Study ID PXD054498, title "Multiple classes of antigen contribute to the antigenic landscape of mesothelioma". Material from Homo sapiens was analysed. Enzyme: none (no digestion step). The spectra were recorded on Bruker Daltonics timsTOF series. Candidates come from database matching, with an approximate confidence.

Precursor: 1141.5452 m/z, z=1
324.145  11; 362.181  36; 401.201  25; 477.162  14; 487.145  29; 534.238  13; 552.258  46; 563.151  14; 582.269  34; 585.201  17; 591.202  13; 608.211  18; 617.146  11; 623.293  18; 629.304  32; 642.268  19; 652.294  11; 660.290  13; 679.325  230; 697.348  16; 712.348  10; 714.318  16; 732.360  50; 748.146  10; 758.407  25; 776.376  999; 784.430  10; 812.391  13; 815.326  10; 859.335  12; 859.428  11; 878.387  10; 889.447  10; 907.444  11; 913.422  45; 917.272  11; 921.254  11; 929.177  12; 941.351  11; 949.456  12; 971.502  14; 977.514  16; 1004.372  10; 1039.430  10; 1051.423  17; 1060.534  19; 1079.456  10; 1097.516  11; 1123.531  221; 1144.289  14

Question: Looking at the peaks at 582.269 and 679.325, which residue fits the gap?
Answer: The two peaks differ by 97.056; this matches proline (P), residue mass 97.053.

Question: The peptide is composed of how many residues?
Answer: Its length is 10 residues.

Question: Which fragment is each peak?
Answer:
y5: 582.27
y6: 679.33
y7: 776.38
y8: 913.42
b8: 859.43
parent-H2O: 1123.53
PTTT internal: 401.20

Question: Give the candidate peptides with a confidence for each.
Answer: EVHPPPTTTY
Reliability: 99%
Close rivals: none